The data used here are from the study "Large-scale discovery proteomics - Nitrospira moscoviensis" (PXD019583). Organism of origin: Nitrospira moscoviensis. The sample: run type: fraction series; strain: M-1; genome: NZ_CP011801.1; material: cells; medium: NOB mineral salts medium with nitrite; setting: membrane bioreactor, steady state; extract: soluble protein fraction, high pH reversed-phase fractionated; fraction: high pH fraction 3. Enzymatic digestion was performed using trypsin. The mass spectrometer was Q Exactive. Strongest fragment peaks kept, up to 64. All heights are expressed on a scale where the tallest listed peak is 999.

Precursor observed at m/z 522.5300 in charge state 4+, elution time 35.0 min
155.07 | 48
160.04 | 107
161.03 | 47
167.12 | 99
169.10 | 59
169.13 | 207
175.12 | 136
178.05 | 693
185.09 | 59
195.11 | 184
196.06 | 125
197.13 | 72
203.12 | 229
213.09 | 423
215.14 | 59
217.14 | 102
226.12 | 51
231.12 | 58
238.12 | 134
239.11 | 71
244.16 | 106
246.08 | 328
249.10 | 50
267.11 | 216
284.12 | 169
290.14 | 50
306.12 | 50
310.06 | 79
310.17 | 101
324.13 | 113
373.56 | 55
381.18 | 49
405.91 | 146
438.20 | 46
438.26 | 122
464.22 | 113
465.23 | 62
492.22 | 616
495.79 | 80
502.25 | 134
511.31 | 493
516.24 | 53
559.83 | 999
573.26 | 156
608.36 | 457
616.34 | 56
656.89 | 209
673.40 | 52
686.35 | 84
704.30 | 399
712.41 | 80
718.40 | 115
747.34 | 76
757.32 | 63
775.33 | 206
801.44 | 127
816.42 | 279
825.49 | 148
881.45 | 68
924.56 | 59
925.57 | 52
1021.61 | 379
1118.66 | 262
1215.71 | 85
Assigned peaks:
- 244.16: y2 +PK
- 712.41: y6
- 825.49: y7 +I
- 924.56: y8 +V
- 1021.61: y9 +P
- 511.31: y9^2
- 1118.66: y10 +P
- 559.83: y10^2
- 373.56: y10^3
- 1215.71: y11 +P
- 608.36: y11^2
- 405.91: y11^3
- 656.89: y12^2 +P
- 438.26: y12^3
- 267.11: b2 +HE
- 324.13: b3 +G
- 492.22: b5 +PA
- 704.30: b7 +PD
- 775.33: b8 +A
- 249.10: b2-H2O
- 306.12: b3-H2O
- 757.32: b8-H2O
- 239.11: a2
- 464.22: a5
- 747.34: a8
- 167.12: internal PP-CO
- 169.10: internal PA
- 169.13: internal PV-CO
- 185.09: internal PD-CO
- 195.11: internal PP
- 197.13: internal PV
- 213.09: internal PD
- 226.12: internal PQ
- 284.12: internal EGP
- 381.18: internal PAPD
Assignment: HEGPAPDAPPPPVISRPQPK 0.99
Mass error: -2.4 ppm
Backbone bonds with an ion: 12 of 19
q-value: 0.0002
Protein match: Protein translocase subunit SecA (secA, A0A0K2G7Q5)
Protein's organism: Nitrospira moscoviensis
Order not shown by the fragments: H1-E2, P4-A5, P6-D7, S15-Q18, P19-K20